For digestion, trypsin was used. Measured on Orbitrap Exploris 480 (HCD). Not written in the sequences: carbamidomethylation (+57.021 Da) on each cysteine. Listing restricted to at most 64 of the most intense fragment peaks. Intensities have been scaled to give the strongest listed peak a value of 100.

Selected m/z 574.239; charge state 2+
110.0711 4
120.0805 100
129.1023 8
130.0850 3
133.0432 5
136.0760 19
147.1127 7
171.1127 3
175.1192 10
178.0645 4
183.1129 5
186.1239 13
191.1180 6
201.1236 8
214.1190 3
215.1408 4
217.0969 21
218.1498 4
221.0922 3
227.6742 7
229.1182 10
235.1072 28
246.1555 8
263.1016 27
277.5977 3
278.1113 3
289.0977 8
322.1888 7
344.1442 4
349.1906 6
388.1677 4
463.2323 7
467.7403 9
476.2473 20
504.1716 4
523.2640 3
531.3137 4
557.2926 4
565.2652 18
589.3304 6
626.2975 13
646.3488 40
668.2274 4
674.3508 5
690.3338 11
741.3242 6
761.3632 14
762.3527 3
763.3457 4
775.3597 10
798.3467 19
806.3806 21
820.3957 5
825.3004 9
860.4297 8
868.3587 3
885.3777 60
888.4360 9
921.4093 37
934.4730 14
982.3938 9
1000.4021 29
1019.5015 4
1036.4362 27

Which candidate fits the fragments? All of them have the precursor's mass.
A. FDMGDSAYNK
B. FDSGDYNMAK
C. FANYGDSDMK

Answer B: FDSGDYNMAK.

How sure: 99%
Identified fragments: 120.08 is imm F, 129.10 is y1-H2O, 130.09 is y1-NH3, 136.08 is imm Y, 147.11 is y1, 201.12 is y2-NH3, 218.15 is y2, 235.11 is a2, 263.10 is b2, 278.11 is int. YN, 349.19 is y3, 463.23 is y4, 504.17 is b5-H2O, 626.30 is y5, 741.32 is y6, 798.35 is y7, 868.36 is y8-NH3, 885.38 is y8, 982.39 is y9-H2O, 1000.40 is y9